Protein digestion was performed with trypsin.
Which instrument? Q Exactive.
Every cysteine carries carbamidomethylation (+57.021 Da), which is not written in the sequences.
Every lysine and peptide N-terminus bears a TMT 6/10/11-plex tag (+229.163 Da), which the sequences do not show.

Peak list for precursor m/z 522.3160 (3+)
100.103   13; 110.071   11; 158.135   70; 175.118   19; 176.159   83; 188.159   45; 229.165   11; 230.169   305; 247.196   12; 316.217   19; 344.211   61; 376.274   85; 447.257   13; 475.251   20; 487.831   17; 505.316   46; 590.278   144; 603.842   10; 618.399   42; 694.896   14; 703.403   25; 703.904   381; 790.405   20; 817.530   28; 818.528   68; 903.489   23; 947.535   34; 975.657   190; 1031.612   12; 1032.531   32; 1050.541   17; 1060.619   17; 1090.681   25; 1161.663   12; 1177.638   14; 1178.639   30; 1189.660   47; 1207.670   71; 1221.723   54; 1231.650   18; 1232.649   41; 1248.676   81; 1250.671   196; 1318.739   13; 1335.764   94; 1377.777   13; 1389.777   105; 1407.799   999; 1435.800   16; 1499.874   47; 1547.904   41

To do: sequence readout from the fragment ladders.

A precursor at m/z 522.3160 with charge 3+ means a neutral mass of 1563.926 Da.

y-ion ladder, read starting at the C-terminus, from H2O plus a proton (19.018):
y1 376.274: +357.256 = K(+229.16)
y2 505.316: +129.042 = E
y3 618.399: +113.083 = L/I
y4 975.657: +357.258 = K(+229.16)
y5 1090.681: +115.024 = D
y6 1221.723: +131.042 = M
Last y ion to whole peptide (MH+): 343.21 = N with the terminal +229.16

b-ion ladder, read starting at the N-terminus, from a single proton (1.007):
b1 344.211: +343.204 = N with the terminal +229.16
b2 475.251: +131.040 = M
b3 590.278: +115.027 = D
b4 947.535: +357.257 = K(+229.16)
b5 1060.619: +113.084 = L/I
b6 1189.660: +129.041 = E
Delta (MH+ - H2O - last b): 357.26 = K(+229.16)

matched_peptide = NMDKLEK; calculated_mass = 1563.926 Da. Note that the steps do not separate L from I.

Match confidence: 0.99
Explained peaks: 230.17 is intact tag; 316.22 is a1; 344.21 is b1; 376.27 is y1; 447.26 is a2; 475.25 is b2; 505.32 is y2; 590.28 is b3; 618.40 is y3; 947.54 is b4; 975.66 is y4; 1060.62 is b5; 1090.68 is y5; 1161.66 is a6; 1189.66 is b6; 1221.72 is y6